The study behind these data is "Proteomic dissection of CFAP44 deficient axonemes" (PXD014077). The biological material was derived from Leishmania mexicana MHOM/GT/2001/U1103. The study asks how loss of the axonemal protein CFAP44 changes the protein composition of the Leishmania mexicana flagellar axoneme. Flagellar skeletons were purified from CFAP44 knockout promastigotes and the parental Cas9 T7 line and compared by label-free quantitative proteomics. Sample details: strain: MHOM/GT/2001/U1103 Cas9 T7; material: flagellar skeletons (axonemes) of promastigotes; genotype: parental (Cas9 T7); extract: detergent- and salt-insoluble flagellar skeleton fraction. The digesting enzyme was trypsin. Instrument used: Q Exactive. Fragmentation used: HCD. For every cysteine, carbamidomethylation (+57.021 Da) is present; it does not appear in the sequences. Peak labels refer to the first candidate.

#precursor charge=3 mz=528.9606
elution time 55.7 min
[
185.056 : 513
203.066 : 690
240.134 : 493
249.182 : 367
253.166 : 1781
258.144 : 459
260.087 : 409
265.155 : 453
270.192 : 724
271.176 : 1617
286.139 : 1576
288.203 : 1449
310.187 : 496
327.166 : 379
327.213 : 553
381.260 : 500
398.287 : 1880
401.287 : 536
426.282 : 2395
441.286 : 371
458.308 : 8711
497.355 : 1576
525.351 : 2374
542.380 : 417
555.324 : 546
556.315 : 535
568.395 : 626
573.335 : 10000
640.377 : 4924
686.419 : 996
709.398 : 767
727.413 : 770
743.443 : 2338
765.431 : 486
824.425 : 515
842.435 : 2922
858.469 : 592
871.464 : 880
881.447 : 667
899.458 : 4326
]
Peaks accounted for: 288.203 (y2 +LR); 401.287 (y3 +L); 458.308 (y4 +G); 573.335 (y5 +D); 686.419 (y6 +L); 743.443 (y7 +G); 858.469 (y8 +D); 270.192 (b2 +LR); 327.213 (b3 +G); 426.282 (b4 +V); 525.351 (b5 +V); 640.377 (b6 +D); 727.413 (b7 +S); 842.435 (b8 +D); 899.458 (b9 +G); 271.176 (y2-NH3); 441.286 (y4-NH3); 555.324 (y5-H2O); 253.166 (b2-NH3); 310.187 (b3-NH3); 709.398 (b7-H2O); 824.425 (b8-H2O); 881.447 (b9-H2O); 398.287 (a4); 497.355 (a5); 871.464 (a9); 185.056 (DS-H2O internal); 203.066 (DS internal); 260.087 (SDG internal); 286.139 (DGL internal)
Matches:
- LRGVVDSDGLDGLLR - confident, 99%
Modified residues: none
Precursor error: -2.0 ppm
Intensity explained: 92%
Bond coverage: 12 of 14
From protein: Uncharacterized protein (LMXM_14_1220, E9APW9)
Organism: Leishmania mexicana
Observed mass: 1583.860 Da